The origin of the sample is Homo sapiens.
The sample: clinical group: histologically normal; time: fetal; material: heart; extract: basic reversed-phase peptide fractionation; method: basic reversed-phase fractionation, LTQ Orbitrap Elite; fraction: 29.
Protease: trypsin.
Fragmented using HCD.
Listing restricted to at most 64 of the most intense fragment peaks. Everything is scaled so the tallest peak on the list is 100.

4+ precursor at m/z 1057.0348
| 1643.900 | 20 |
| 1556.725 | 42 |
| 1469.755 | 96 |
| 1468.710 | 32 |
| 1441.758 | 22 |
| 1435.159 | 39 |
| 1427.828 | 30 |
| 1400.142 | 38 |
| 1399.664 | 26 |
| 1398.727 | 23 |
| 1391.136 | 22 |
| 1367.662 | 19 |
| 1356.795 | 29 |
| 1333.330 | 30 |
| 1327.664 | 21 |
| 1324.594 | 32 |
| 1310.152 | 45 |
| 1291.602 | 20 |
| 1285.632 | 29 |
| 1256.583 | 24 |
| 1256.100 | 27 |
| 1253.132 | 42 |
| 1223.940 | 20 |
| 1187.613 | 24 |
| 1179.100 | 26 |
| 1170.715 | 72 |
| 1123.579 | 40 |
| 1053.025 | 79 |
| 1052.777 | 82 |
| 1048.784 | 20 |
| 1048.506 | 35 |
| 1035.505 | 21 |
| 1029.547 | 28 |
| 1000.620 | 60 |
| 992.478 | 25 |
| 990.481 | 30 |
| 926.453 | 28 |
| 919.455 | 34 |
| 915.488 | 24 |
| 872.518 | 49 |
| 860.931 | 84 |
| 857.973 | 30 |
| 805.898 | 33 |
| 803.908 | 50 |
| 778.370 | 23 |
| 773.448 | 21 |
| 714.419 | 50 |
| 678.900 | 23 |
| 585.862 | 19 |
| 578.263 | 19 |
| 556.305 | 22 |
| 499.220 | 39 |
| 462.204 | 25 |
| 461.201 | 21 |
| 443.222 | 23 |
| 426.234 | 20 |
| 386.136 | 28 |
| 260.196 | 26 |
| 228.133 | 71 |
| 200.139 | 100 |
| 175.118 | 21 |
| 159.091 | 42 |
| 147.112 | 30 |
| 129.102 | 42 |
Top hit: NLSQILSDREEIAHNMQSTLDDATDAWGIKVERVEIK [very strong, 99%]
Molecular formula: C180H294N52O63S | Monoisotopic mass: 4224.1121 Da | Mass error: -0.5 ppm | Explained intensity: 77% | Cleavages seen: 23 of 36 | Protein: Stomatin (STOM, P27105) | Precursor neutral mass: 4224.110 Da
Ion assignments: 147.11: y(1), 260.20: y(2), 773.45: y(6), 872.52: y(7), 1000.62: y(8), 1170.72: y(10), 585.86: y(10)(2+), 1356.80: y(11), 678.90: y(11)(2+), 1427.83: y(12), 714.42: y(12)(2+), 1643.90: y(14), 857.97: y(15)(2+), 915.49: y(16)(2+), 1029.55: y(18)(2+), 1123.58: y(20)(2+), 1187.61: y(21)(2+), 1253.13: y(22)(2+), 1310.15: y(23)(2+), 919.46: y(24)(3+), 1223.94: y(32)(3+), 1333.33: y(35)(3+), 228.13: b(2), 443.22: b(4), 556.31: b(5), 1285.63: b(11), 1398.73: b(12), 1469.76: b(13), 803.91: b(14)(2+), 860.93: b(15)(2+), 926.45: b(16)(2+), 990.48: b(17)(2+), 1256.10: b(22)(2+), 1291.60: b(23)(2+), 1435.16: b(26)(2+), 1556.73: b(28)(2+), 129.10: y(1)-H2O, 1179.10: y(21)-NH3(2+), 1391.14: b(25)-NH3(2+), 200.14: a(2), 1441.76: a(13), 1052.78: prec-NH3(4+), 159.09: Imm-W, 1053.03: prec-NH3(4+) iso1